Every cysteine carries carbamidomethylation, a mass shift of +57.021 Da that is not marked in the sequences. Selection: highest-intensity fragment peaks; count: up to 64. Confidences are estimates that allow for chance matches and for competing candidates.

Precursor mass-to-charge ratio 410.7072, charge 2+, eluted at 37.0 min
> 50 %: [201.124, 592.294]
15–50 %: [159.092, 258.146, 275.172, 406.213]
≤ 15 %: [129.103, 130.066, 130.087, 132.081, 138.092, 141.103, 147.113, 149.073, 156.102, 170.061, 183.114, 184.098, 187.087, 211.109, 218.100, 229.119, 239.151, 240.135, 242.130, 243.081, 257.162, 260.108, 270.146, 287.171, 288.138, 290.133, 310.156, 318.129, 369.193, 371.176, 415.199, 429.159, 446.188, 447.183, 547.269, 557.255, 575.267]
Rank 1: DLWMQK
Match confidence: strong, 90%
Modifications: none
Error: +6.0 ppm
Backbone bonds with an ion: 4 of 5
Protein: Anillin (ANLN, Q9NQW6)
Location: 1096-1101
Species: Homo sapiens
Precursor neutral mass: 819.400 Da
Fragment ions:
y1	147.113
y2	275.172
y3	406.213
y4	592.294
b2	229.119
b3	415.199
y1-H2O	129.103
y1-NH3	130.087
y2-H2O	257.162
y2-NH3	258.146
y4-NH3	575.267
y4-NH3^2+	288.138
b2-H2O	211.109
a2	201.124
int. MQ	260.108
int. WM-CO	290.133
int. WM	318.129
int. WMQ	446.188
Imm-W	159.092

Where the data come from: Species: Homo sapiens. The proteins had been digested by trypsin. Fragmentation method: HCD.